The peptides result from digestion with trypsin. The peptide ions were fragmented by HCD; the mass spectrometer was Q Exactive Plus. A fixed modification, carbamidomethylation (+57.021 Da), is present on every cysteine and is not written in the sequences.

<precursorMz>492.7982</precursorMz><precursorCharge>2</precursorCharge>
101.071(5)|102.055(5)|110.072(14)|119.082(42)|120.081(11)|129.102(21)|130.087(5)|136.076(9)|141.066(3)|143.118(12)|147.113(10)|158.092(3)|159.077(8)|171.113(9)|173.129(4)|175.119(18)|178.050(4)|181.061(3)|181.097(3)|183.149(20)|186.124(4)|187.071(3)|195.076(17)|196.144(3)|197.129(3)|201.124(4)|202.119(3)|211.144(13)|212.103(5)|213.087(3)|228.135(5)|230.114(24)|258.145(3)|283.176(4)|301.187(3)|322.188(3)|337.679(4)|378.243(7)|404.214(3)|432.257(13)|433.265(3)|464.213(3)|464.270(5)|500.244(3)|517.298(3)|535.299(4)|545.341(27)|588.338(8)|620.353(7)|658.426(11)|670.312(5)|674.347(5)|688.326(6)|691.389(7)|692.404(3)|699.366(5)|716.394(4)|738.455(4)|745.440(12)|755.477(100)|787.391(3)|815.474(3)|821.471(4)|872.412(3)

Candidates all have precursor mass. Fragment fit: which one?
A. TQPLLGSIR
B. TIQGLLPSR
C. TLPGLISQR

Answer: A
The b and y ion matches total 7 for A, 1 for B and 1 for C.

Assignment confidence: secure
Assigned peaks: 101.071: Imm-Q, 158.092: y1-NH3, 175.119: y1, 202.119: a2, 212.103: b2-H2O, 213.087: b2-NH3, 230.114: b2, 258.145: int LGS, 378.243: y7^2, 432.257: y4, 433.265: y8-H2O^2, 545.341: y5, 658.426: y6, 738.455: y7-NH3, 755.477: y7